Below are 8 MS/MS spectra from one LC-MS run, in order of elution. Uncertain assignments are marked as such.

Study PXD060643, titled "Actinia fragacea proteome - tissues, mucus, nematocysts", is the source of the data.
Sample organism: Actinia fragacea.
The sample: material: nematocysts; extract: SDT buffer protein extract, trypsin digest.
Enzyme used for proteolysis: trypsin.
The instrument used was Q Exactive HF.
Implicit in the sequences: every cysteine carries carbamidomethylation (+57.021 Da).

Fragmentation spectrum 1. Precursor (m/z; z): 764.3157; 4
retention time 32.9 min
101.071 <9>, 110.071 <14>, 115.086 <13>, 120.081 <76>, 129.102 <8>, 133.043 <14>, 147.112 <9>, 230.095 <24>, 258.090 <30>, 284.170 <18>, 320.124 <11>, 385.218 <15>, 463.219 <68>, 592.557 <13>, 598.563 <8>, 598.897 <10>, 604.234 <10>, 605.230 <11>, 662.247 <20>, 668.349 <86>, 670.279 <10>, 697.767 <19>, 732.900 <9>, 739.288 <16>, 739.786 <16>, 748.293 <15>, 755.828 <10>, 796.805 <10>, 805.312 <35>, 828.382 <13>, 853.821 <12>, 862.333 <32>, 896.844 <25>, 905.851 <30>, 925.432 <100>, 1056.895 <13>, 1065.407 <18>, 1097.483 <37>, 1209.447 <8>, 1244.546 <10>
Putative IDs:
#1 N[+0.9840]GVCENTPGSYRCVCNSGFASTSEENR selected as M+1 [20%]
#2 NGVCEN[+0.9840]TPGSYRCVCNSGFASTSEENR selected as M+1 [10%]
#3 NGVCENTPGSYRCVCN[+0.9840]SGFASTSEENR selected as M+1 [5%]
Peak labels for the leading candidate: 120.081: imm F; 133.043: imm C(cam); 739.786: b13-H2O^2; 1097.483: y10

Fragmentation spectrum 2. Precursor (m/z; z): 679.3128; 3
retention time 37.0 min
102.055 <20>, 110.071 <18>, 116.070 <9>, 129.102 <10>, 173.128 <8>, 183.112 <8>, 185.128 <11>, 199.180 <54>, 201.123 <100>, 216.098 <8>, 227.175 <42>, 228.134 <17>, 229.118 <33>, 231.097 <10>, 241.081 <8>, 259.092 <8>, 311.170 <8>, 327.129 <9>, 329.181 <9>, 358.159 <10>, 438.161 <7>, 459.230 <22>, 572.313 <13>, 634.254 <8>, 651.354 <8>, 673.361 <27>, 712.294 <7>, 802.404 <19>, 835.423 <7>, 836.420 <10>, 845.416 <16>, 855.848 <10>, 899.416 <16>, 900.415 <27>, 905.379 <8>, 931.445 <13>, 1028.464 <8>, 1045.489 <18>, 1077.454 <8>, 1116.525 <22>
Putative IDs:
#1 LLVGTESEESQDLHEDHP selected as M+1 [80%]
Peak labels: 102.055: imm E; 110.071: imm H; 116.070: y1; 199.180: a2; 227.175: b2; 634.254: y5; 1045.489: b10; 1077.454: y9

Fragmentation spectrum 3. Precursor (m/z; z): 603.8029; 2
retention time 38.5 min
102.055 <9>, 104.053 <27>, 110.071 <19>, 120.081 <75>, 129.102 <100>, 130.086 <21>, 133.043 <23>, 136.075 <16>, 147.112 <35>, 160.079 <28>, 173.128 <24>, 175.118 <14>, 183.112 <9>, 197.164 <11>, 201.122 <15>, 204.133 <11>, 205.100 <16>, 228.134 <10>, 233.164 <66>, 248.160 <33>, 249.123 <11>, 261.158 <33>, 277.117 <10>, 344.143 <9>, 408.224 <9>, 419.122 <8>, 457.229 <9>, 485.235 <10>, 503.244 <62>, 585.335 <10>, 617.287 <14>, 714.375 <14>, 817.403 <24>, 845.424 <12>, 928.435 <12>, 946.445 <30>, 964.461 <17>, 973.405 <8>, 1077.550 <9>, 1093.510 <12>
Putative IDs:
#1 IFESLNP[+15.9949]ADGK [70%]
Peak labels: 102.055: imm E; 120.081: imm F; 129.102: y1-H2O; 130.086: y1-NH3; 147.112: y1; 173.128: internal SL-CO; 183.112: internal SL-H2O; 201.122: internal SL; 204.133: y2; 228.134: internal LN; 233.164: a2; 249.123: internal FE-CO; 261.158: b2; 277.117: internal FE; 485.235: y5-H2O; 503.244: y5; 617.287: y6; 817.403: b7; 928.435: y9-H2O; 946.445: y9; 1093.510: y10

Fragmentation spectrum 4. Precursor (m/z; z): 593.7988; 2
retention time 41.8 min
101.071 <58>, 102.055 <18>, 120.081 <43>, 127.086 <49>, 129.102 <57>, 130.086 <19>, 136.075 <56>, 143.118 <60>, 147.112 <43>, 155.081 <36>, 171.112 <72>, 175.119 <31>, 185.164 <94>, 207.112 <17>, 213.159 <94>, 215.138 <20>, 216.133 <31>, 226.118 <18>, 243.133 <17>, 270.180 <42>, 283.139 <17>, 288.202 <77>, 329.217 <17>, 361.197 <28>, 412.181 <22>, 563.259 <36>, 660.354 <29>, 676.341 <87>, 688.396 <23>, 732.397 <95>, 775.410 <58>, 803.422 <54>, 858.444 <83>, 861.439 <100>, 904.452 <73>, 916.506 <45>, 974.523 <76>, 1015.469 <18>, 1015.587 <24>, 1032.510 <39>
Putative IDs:
#1 GPQEVLCDLR [75%]
Peak labels: 101.071: imm Q; 102.055: imm E; 127.086: a2; 155.081: b2; 175.119: y1; 283.139: b3; 288.202: y2; 412.181: b4; 563.259: y4; 676.341: y5; 775.410: y6; 904.452: y7; 1032.510: y8

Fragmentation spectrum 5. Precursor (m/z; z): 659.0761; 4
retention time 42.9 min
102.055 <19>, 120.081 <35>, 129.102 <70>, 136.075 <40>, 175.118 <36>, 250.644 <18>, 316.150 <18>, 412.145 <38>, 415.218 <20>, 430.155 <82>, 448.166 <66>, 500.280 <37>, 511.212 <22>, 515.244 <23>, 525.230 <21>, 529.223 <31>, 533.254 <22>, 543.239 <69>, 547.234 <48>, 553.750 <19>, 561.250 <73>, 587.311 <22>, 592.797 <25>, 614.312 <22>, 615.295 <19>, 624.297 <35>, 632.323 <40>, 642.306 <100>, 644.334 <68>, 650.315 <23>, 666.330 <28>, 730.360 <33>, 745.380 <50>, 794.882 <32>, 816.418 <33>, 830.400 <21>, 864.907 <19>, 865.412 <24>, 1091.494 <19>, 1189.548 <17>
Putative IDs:
#1 IKND[+14.0157]DDREIAFQEASAATGSPIDR [20%]
#2 IKNDD[+14.0157]DREIAFQEASAATGSPIDR [20%]
#3 IKNDDD[+14.0157]REIAFQEASAATGSPIDR [20%]
#4 IKNDDDRE[+14.0157]IAFQEASAATGSPIDR [10%]
These differ only in where the modification sits.
Peak labels for the leading candidate: 102.055: imm E; 120.081: imm F; 175.118: y1; 250.644: y4^2; 500.280: y4; 587.311: y5; 592.797: b10^2; 644.334: y6; 666.330: b11^2; 730.360: b12^2; 745.380: y7; 794.882: b13^2; 816.418: y8; 830.400: b14^2; 864.907: b15-H2O^2; 865.412: b15-H2O^2 iso1

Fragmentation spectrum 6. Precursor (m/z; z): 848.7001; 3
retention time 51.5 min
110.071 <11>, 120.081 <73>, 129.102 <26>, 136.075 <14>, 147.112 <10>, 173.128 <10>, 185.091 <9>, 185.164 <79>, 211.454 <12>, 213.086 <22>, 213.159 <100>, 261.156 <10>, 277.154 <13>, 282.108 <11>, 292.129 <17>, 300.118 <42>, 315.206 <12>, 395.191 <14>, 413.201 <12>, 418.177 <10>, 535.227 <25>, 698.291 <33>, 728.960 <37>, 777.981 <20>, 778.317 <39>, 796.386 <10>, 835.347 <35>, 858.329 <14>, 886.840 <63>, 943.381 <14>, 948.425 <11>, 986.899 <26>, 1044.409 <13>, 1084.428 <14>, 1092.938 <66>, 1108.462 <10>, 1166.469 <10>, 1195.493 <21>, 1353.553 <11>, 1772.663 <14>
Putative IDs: none found

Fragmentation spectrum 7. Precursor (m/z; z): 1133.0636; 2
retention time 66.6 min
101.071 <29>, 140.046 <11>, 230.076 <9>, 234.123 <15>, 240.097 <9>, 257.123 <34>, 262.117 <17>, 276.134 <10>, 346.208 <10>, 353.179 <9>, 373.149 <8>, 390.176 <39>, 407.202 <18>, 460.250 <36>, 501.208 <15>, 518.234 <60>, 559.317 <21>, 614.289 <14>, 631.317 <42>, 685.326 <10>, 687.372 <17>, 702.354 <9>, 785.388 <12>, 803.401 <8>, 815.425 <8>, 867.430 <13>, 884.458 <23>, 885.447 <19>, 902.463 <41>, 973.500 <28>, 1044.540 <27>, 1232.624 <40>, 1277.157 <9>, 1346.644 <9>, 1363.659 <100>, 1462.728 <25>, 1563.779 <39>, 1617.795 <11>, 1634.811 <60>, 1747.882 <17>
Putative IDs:
#1 NFQQIATVMTSAASQQVNAQK [99%]
Peak labels: 101.071: imm Q; 234.123: a2; 257.123: internal QQ; 262.117: b2; 276.134: internal FQ; 346.208: y3; 373.149: b3-NH3; 390.176: b3; 460.250: y4; 501.208: b4-NH3; 518.234: b4; 559.317: y5; 614.289: b5-NH3; 631.317: b5; 685.326: b6-NH3; 687.372: y6; 702.354: b6; 785.388: b7-H2O; 803.401: b7; 815.425: y7; 884.458: b8-H2O; 885.447: b8-NH3; 902.463: b8; 973.500: y9; 1044.540: y10; 1232.624: y12; 1346.644: b13-NH3; 1363.659: b13; 1462.728: y14; 1563.779: y15; 1617.795: y16-NH3; 1634.811: y16; 1747.882: y17

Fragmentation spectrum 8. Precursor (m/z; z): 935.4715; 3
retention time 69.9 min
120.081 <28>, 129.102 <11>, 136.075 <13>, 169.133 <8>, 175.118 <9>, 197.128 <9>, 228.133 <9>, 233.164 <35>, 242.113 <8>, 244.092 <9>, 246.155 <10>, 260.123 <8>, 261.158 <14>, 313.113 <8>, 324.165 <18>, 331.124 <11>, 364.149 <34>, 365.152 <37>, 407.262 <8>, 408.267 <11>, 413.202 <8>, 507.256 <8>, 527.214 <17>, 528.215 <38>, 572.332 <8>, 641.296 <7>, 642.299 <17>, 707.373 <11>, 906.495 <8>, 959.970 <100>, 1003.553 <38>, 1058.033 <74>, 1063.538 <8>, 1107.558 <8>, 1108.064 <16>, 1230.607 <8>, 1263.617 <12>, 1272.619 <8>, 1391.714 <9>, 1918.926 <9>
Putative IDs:
#1 FLSN[+0.9840]GAVPVPSIDDKAELQDSISCLK [85%]
Peak labels: 120.081: imm F; 129.102: y1-H2O; 169.133: internal VP-CO; 197.128: internal VP; 228.133: internal GAV; 233.164: a2; 244.092: internal QD; 261.158: b2; 313.113: internal QDS-H2O; 331.124: internal QDS; 413.202: internal PSID; 507.256: y4; 707.373: y6; 959.970: y17^2; 1058.033: y19^2; 1063.538: y9; 1107.558: y20^2; 1108.064: y20^2 iso1; 1263.617: y11; 1272.619: y24^2; 1391.714: y12; 1918.926: y17